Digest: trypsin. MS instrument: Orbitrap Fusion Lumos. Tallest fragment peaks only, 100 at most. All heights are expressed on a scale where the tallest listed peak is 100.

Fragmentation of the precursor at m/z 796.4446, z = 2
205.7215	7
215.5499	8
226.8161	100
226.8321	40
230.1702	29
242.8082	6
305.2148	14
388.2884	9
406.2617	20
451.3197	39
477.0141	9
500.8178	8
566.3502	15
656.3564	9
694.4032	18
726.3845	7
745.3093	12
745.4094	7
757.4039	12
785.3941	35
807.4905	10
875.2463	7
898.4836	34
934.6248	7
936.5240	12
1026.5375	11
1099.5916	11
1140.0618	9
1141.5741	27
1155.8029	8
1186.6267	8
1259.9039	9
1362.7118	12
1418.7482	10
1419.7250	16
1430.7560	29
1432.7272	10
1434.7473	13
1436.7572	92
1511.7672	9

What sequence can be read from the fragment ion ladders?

Charge 2+ and m/z 796.4446 put the neutral mass of the precursor at 1590.875 Da.

y series, read from the C-terminus, starting from water plus a proton (19.018):
y1 451.3197: +432.3019 = K(+304.21)
y2 566.3502: +115.0305 = possibly D
y3 694.4032: +128.0530 = Q
y4 807.4905: +113.0873 = L/I
y5 936.5240: +129.0335 = E
y6 1099.5916: +163.0676 = Y
y7 1186.6267: +87.0351 = S
Last y ion to MH+: 405.26 = T with the terminal +304.21

b series, N-terminal residue first, counted from a proton (1.007):
b1 406.2617: +405.2544 = T with the terminal +304.21
b3 656.3564: +250.0947 = possibly C + F, or S + Y
b4 785.3941: +129.0377 = E
b5 898.4836: +113.0895 = L/I
b6 1026.5375: +128.0539 = Q
b7 1141.5741: +115.0366 = possibly D
The last b ion falls 432.30 short of MH+ minus water, which corresponds to K(+304.21)

Result: [TMTpro]-TSYELQ<gap 115.0366>K[TMTpro], incomplete where a mass is shown. L stands for leucine or isoleucine, which have the same mass.

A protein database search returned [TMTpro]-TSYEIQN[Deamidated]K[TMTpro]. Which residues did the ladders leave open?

N[Deamidated] accounts for the 115.0366 gap (calc. 115.027).
Total: 1590.875 Da calculated, 1590.875 Da from the precursor.

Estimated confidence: 99%
Fragment matches:
451.32: y1
566.35: y2
694.40: y3
807.49: y4
936.52: y5
1099.59: y6
1186.63: y7
406.26: b1
656.36: b3
785.39: b4
898.48: b5
1026.54: b6
1141.57: b7
757.40: a4
305.21: cleaved tag